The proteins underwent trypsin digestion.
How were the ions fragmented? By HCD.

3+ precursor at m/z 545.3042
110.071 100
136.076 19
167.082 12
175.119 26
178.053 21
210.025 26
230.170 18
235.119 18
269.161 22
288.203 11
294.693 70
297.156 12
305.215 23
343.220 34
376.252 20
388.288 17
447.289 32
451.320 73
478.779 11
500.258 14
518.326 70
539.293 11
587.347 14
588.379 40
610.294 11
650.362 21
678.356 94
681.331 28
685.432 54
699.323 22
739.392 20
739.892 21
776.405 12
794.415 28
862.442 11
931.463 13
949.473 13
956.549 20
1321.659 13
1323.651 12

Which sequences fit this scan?
(tmtpro)-AAAC(cam)PSSPHK(tmtpro) (99%)

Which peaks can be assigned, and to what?
451.320 y1, 588.379 y2, 294.693 y2++, 685.432 y3, 343.220 y3++, 956.549 y6, 478.779 y6++, 376.252 b1, 447.289 b2, 518.326 b3, 678.356 b4, 862.442 b6, 949.473 b7, 931.463 b7-H2O, 650.362 a4, 235.119 int. PH, 110.071 Imm-H, 305.215 intact tag